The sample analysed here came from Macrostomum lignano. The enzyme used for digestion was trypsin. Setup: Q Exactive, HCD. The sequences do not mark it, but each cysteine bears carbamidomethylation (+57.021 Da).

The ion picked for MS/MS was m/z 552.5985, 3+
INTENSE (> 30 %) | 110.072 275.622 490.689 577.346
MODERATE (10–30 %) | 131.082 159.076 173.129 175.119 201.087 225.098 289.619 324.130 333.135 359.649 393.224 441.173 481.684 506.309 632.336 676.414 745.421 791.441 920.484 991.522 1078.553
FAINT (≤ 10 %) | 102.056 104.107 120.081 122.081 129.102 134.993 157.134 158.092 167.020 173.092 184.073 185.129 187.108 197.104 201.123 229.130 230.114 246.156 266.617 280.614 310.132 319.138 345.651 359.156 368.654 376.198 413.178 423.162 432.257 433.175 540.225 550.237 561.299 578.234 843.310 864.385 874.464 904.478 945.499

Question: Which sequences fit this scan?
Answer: HSESHSAEDVALFAR [0.99]

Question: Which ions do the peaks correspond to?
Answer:
- imm. E, 102.056
- imm. H, 110.072
- imm. F, 120.081
- int. SA-CO, 131.082
- int. AL-CO, 157.134
- y1-NH3, 158.092
- int. SA, 159.076
- int. AE-CO, 173.092
- y1, 175.119
- int. AL, 185.129
- a2, 197.104
- int. AE, 201.087
- b2, 225.098
- y2-NH3, 229.130
- y2, 246.156
- b5-H2O++, 280.614
- b5++, 289.619
- b6-H2O++, 324.130
- b6++, 333.135
- b7-H2O++, 359.649
- b7++, 368.654
- y3-NH3, 376.198
- y3, 393.224
- a4, 413.178
- b4-H2O, 423.162
- b8++, 433.175
- b4, 441.173
- b9-H2O++, 481.684
- b9++, 490.689
- y4, 506.309
- b10++, 540.225
- a5, 550.237
- y5, 577.346
- b5, 578.234
- y6, 676.414
- y7, 791.441
- y8, 920.484
- y9, 991.522
- y10, 1078.553

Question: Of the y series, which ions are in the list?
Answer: y1, y2, y3, y4, y5, y6, y7, y8, y9 and y10.